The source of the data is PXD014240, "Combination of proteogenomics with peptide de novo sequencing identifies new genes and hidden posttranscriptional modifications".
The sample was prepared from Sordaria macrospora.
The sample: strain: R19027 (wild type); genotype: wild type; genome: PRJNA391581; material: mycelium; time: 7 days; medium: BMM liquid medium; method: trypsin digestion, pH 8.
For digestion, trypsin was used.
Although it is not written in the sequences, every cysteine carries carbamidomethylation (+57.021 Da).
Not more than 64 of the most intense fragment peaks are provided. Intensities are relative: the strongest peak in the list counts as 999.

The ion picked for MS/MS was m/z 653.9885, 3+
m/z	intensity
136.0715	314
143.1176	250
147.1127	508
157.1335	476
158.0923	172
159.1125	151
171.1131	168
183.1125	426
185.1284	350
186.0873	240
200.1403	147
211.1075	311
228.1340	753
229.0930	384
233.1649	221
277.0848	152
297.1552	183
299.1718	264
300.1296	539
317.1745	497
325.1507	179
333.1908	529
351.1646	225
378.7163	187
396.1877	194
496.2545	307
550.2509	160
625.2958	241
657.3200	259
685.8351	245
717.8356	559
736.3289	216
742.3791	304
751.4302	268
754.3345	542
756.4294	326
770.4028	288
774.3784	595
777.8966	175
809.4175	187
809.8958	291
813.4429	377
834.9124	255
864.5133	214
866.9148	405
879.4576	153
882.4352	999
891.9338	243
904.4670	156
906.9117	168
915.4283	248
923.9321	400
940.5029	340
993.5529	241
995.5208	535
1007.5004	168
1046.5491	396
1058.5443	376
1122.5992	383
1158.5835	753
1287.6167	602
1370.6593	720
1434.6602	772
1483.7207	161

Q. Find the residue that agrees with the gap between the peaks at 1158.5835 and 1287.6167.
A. The two peaks differ by 129.0332; this matches glutamate (E), residue mass 129.0426.

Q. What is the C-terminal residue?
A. K (lysine).

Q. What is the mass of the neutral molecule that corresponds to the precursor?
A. 1958.944 Da. Working: subtract the proton mass 1.00728 from the m/z, then multiply by 3.

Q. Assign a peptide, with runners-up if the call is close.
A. INNAIM(ox)EYIKEEYWK (prob. 0.99)

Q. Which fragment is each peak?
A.
ion	m/z
y1	147.1127
y2	333.1908
y3	496.2545
y4	625.2958
y5	754.3345
y6	882.4352
y7	995.5208
y8	1158.5835
y9	1287.6167
y10	1434.6602
y10^2	717.8356
y11^2	774.3784
y12^2	809.8958
y13^2	866.9148
y14^2	923.9321
b2	228.1340
y5-H2O	736.3289
y10-CH4SO	1370.6593
y10-CH4SO^2	685.8351
y11-CH4SO^2	742.3791
y12-CH4SO^2	777.8966
y13-CH4SO^2	834.9124
y14-CH4SO^2	891.9338
y14-NH3^2	915.4283
b2-NH3	211.1075
b3-NH3	325.1507
b4-NH3	396.1877
a2	200.1403
internal-AI-CO	157.1335
internal-NA-CO	158.0923
internal-AI	185.1284
internal-NA	186.0873
internal-NN	229.0930
internal-M(ox)E	277.0848
internal-NAI	299.1718
internal-NNA	300.1296
internal-KEEY	550.2509